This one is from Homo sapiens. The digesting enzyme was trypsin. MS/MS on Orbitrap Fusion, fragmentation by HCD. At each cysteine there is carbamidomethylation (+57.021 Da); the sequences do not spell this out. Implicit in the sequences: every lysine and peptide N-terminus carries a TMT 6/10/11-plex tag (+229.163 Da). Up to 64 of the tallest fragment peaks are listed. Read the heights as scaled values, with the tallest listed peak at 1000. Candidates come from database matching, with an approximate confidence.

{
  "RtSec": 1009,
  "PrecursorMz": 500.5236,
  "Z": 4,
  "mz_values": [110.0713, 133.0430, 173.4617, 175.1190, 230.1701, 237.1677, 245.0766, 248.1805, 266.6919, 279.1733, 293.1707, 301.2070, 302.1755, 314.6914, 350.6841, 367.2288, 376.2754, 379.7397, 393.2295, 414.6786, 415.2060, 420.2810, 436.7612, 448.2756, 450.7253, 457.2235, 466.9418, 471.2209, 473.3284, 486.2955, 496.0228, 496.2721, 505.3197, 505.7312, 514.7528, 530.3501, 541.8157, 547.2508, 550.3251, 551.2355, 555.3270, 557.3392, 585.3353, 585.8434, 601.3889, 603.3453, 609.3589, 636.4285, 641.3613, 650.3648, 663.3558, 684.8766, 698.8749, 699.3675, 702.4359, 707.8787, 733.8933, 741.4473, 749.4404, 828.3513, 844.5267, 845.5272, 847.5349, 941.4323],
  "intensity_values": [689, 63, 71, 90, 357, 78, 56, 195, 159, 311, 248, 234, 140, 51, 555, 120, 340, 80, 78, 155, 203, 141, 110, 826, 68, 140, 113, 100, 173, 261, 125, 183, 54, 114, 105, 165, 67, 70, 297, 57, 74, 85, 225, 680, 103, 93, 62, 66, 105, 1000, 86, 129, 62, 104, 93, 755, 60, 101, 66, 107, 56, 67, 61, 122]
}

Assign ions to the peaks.
110.0713 immonium H, 230.1701 tag ion, 245.0766 internal N[+0.9840]E, 266.6919 y2 2+, 293.1707 b3 2+, 301.2070 b1, 350.6841 b4 2+, 376.2754 y1, 379.7397 y4 2+, 415.2060 b5 2+, 420.2810 a2, 436.7612 y5 2+, 448.2756 b2, 450.7253 b6 2+, 486.2955 y6 2+, 496.0228 p-H2O 4+, 496.2721 p-NH3 4+, 514.7528 b7 2+, 541.8157 y7-NH3 2+, 550.3251 y7 2+, 557.3392 a3, 585.3353 b3, 585.8434 y8 2+, 641.3613 y9-H2O 2+, 650.3648 y9 2+, 698.8749 y10-H2O 2+, 699.3675 y10-NH3 2+, 707.8787 y10 2+, 741.4473 y4-NH3

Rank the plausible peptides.
AFHN[+0.9840]EAQVNPERK, probability 99%

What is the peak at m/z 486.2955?
The peak at m/z 486.2955 comes from y6 2+, that is, the last 6 residues (VNPERK), charge 2+.

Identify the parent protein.
T-complex protein 1 subunit alpha (TCP1, P17987), residues 469 to 481.

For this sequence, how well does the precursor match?
By calculation the m/z is 500.5245, which means an error of -1.8 ppm.